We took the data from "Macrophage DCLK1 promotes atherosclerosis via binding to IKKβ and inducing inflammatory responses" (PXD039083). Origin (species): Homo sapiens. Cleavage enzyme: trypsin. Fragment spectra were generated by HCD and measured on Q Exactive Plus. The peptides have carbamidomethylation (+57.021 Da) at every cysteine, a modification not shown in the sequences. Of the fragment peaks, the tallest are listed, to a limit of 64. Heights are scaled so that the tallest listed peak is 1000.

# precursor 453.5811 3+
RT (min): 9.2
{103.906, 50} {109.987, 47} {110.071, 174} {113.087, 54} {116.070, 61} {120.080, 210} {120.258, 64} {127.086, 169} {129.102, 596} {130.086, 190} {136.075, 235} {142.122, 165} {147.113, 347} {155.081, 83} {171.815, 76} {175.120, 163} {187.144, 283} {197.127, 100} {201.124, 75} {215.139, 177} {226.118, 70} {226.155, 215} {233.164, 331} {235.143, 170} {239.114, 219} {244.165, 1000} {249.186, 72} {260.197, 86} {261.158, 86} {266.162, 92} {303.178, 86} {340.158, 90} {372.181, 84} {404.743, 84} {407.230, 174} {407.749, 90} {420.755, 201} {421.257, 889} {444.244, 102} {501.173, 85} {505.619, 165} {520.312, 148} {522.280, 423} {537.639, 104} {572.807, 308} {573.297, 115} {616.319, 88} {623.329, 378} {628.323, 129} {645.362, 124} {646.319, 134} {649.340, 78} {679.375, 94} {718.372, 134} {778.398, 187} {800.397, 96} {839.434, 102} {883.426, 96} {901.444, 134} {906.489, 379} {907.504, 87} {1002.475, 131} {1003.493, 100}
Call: LTTHKEELYPK (high, 99%)
Modifications: none; Formula: C62H99N15O19; Theoretical neutral mass: 1357.7242 Da; Source protein: Protein misato homolog 1 (MSTO1, Q9BUK6); Protein positions: 101-111; Observed mass: 1357.721 Da
Fragment assignments:
147.113 y1
244.165 y2
407.230 y3
520.312 y4
778.398 y6
906.489 y7
522.280 y8²⁺
572.807 y9²⁺
623.329 y10²⁺
215.139 b2
839.434 b7
129.102 y1-H2O
130.086 y1-NH3
226.155 y2-H2O
197.127 b2-H2O
187.144 a2
239.114 internal-TH
266.162 internal-HK
110.071 immonium H
136.075 immonium Y